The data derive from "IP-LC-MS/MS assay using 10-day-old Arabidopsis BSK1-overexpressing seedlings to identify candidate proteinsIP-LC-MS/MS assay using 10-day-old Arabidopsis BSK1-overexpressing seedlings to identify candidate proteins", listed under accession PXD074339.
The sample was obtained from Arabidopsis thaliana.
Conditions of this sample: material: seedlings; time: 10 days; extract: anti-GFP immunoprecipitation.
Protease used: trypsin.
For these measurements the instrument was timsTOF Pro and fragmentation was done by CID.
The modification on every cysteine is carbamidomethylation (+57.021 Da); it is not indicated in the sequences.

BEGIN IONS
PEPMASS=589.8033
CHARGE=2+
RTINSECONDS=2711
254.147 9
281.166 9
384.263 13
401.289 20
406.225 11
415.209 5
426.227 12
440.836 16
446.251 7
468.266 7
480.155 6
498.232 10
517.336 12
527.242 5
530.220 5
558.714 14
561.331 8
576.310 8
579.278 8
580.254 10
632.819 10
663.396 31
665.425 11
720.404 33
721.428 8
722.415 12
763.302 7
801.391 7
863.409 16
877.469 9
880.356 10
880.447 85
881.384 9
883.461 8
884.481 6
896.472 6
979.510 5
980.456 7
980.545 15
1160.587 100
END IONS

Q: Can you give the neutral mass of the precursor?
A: M = (m/z − 1.00728) × 2 = 1177.592 Da.

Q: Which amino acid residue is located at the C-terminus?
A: Arginine (R)

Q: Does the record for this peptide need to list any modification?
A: No, none.

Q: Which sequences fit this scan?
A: QAVCGFDLLR (near certain)

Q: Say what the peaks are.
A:
b(3)-H2O 281.166
y(3)-NH3 384.263
y(3) 401.289
internal CGFD 480.155
y(5) 663.396
y(6) 720.404
y(7)-NH3 863.409
y(7) 880.447
y(8) 979.510